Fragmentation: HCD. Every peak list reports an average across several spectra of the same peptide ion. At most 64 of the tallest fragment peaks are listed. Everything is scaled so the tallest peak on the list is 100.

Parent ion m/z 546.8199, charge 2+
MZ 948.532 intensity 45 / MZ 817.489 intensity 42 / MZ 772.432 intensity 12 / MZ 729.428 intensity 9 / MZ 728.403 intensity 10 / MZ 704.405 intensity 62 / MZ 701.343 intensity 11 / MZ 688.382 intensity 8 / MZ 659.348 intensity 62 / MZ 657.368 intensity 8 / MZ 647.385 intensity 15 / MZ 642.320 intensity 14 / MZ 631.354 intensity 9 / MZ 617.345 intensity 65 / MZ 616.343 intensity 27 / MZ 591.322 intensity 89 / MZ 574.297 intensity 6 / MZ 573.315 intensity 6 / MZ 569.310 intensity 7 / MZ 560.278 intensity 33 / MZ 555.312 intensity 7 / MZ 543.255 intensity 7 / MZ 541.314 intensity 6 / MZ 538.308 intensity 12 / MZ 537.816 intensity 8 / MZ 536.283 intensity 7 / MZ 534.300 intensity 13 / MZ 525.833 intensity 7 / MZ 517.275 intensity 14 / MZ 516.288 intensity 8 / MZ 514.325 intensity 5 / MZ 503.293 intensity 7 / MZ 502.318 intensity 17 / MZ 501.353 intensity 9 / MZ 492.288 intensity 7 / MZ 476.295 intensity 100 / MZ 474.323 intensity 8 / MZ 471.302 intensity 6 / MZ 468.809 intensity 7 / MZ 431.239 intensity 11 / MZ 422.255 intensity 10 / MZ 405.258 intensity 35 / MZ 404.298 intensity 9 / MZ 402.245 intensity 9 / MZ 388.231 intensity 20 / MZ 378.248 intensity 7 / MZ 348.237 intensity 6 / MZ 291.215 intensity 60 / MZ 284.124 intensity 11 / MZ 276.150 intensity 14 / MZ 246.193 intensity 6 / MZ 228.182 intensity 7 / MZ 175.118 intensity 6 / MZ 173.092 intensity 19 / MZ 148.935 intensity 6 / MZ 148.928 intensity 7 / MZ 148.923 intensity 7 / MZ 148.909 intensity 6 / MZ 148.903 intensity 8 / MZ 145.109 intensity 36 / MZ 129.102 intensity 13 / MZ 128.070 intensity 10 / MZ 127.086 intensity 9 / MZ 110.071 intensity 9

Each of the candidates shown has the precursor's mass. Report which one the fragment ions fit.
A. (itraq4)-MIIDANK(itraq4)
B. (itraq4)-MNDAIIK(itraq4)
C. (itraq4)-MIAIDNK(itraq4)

Answer: A
b and y ion matches: 10 for A, 4 for B and 6 for C.

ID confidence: almost certain
Explained peaks:
145.109 → intact tag
276.150 → b1
291.215 → y1
388.231 → y2-NH3
405.258 → y2
474.323 → a3
476.295 → y3
502.318 → b3
537.816 → precursor-H2O²⁺
538.308 → precursor-NH3²⁺
573.315 → y4-H2O
574.297 → y4-NH3
591.322 → y4
617.345 → b4
688.382 → b5
704.405 → y5
817.489 → y6